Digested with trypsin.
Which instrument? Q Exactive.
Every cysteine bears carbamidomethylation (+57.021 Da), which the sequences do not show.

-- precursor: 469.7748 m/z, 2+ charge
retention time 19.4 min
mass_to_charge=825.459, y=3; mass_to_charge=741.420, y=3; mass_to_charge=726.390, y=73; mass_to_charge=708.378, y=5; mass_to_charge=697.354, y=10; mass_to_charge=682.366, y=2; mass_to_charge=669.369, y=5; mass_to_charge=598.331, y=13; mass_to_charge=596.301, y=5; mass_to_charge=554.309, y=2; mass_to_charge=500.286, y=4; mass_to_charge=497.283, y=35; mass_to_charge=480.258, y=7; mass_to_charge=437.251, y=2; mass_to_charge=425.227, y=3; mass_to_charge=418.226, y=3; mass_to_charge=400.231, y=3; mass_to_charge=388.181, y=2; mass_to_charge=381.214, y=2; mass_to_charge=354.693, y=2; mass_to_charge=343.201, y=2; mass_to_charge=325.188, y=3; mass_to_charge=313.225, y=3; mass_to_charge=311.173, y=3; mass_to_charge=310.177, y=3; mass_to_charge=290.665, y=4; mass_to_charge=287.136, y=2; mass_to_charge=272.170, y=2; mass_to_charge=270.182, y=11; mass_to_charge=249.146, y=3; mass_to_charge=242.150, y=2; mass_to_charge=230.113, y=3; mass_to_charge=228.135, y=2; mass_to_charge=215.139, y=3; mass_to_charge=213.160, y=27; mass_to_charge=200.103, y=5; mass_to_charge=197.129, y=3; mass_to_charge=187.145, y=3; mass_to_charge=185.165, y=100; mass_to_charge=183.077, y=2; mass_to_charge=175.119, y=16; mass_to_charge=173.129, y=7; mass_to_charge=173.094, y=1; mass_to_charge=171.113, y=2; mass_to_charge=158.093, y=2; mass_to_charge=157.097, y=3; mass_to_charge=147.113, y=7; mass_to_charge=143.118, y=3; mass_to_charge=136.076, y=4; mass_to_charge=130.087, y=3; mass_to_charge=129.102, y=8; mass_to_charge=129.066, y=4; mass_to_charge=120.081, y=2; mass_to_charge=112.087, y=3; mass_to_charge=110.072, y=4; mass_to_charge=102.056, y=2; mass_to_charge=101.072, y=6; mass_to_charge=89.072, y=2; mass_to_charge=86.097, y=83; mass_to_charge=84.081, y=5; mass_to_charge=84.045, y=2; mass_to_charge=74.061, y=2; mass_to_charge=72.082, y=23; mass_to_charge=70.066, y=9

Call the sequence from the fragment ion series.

The neutral mass of the precursor (m/z 469.7748, 2+) is 937.535 Da.

From the C-terminus, the y series, with water plus one proton (19.018) as its origin:
y1 175.119: +156.101 = R
y3 400.231: +225.112 = a gap that fits P + Q (order open)
y4 497.283: +97.052 = P
y5 598.331: +101.048 = T
y6 669.369: +71.038 = A
y7 726.390: +57.021 = G
y8 825.459: +99.069 = V
Remaining mass between the last y ion and MH+: 113.08 = L/I

Series: b; read from: N-terminus; start: a proton (1.007):
b2 213.160: +212.153 = a gap that fits L/I + V (order open)
b3 270.182: +57.022 = G

So far the sequence reads LVGATP[225.112 Da]R, with masses in place of the unread parts. L stands for leucine or isoleucine, which have the same mass.

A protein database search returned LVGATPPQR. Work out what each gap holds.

PQ weighs 225.111, for the gap of 225.112.
Its calculated mass is 937.535 Da, and the precursor gives 937.535.

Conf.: very strong, 99%
Ions assigned:
mz,ion
70.066,imm(P)
72.082,imm(V)
74.061,imm(T)
84.045,imm(Q-NH3)
86.097,imm(L/I)
101.072,imm(Q)
112.087,imm(R-NH3)
129.066,internal GA
129.102,internal VG-CO
157.097,internal VG
158.093,y1-NH3
173.094,internal AT
175.119,y1
185.165,a2
213.160,b2
228.135,internal VGA
230.113,internal GAT
249.146,y4^2+
270.182,b3
290.665,y5-H2O^2+
354.693,y7-H2O^2+
400.231,y3
480.258,y4-NH3
497.283,y4
598.331,y5
669.369,y6
708.378,y7-H2O
726.390,y7
825.459,y8